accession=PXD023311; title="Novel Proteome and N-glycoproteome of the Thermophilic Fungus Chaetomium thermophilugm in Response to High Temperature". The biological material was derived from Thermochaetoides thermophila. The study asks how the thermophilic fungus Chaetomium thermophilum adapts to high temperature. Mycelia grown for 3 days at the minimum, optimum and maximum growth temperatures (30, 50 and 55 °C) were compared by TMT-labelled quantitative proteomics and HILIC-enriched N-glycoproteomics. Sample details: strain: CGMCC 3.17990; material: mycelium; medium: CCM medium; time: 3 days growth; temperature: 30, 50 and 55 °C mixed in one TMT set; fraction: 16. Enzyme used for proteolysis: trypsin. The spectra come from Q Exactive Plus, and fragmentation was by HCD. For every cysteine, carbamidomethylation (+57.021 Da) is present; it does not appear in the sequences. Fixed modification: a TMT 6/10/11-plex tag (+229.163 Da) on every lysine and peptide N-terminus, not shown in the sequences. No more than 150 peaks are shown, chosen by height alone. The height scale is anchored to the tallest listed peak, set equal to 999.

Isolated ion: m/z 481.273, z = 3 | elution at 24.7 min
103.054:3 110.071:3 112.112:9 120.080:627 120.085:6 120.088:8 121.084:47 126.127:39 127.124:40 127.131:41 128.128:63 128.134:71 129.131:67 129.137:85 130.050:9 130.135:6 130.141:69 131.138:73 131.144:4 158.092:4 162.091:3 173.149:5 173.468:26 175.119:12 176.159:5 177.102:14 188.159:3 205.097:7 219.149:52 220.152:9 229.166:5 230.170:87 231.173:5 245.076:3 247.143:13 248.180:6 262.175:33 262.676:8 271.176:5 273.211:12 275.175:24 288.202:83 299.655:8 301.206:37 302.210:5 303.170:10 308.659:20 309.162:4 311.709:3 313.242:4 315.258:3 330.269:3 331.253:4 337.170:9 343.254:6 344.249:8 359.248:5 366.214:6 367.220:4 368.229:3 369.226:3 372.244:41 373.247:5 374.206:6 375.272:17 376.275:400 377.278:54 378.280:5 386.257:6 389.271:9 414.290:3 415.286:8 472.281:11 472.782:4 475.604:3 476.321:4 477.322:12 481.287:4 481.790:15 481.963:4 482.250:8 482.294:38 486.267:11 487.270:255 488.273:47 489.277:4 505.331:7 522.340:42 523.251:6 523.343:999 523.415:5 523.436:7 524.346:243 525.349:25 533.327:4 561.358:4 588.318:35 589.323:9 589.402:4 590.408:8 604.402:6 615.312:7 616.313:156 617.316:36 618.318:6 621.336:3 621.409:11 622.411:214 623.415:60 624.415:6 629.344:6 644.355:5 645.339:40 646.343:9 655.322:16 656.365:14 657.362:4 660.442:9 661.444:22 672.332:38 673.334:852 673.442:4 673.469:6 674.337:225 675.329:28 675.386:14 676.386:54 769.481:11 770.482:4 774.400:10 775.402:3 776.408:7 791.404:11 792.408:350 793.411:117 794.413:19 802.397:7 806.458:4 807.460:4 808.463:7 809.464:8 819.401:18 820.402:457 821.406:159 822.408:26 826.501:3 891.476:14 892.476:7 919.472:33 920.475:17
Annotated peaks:
- immonium F, 120.080
- immonium F iso1, 121.084
- reporter ion, 126.127
- reporter ion, 127.124
- reporter ion, 127.131
- reporter ion, 128.128
- reporter ion, 128.134
- reporter ion, 129.131
- reporter ion, 129.137
- reporter ion, 130.135
- reporter ion, 130.141
- reporter ion, 131.138
- reporter ion, 131.144
- internal GF-CO, 177.102
- internal GF, 205.097
- internal FV-CO, 219.149
- internal FV-CO iso1, 220.152
- intact tag, 230.170
- intact tag iso1, 231.173
- internal DE, 245.076
- internal FV, 247.143
- y2^2+, 262.175
- y2^2+ iso1, 262.676
- a1, 273.211
- b1, 301.206
- b1 iso1, 302.210
- y3^2+, 311.709
- a2, 344.249
- y1-NH3, 359.248
- b2, 372.244
- b2 iso1, 373.247
- y1, 376.275
- y1 iso1, 377.278
- y1 iso2, 378.280
- b3, 487.270
- b3 iso1, 488.273
- b3 iso2, 489.277
- y2-H2O, 505.331
- y2, 523.343
- y2 iso1, 524.346
- y2 iso2, 525.349
- a4, 588.318
- a4 iso1, 589.323
- y3-H2O, 604.402
- b4, 616.313
- b4 iso1, 617.316
- b4 iso2, 618.318
- y3, 622.411
- y3 iso1, 623.415
- y3 iso2, 624.415
- a5, 645.339
- a5 iso1, 646.343
- b5-H2O, 655.322
- b5, 673.334
- b5 iso1, 674.337
- y4, 769.481
- y4 iso1, 770.482
- a6, 792.408
- a6 iso1, 793.411
- a6 iso2, 794.413
- b6-H2O, 802.397
- b6, 820.402
- b6 iso1, 821.406
- b6 iso2, 822.408
- y5, 826.501
- a7, 891.476
- a7 iso1, 892.476
- b7, 919.472
- b7 iso1, 920.475
Top candidate: AADEGFVFK
Reliability: 99%
Lower-ranked matches: none in contention
PTMs: only the fixed ones
Molecular formula: C62[13C]8H106N12[15N]2O18
Calculated mass: 1440.8019 Da
Bond coverage: 8 of 8
Protein's organism: Chaetomium thermophilum
Observed mass: 1440.797 Da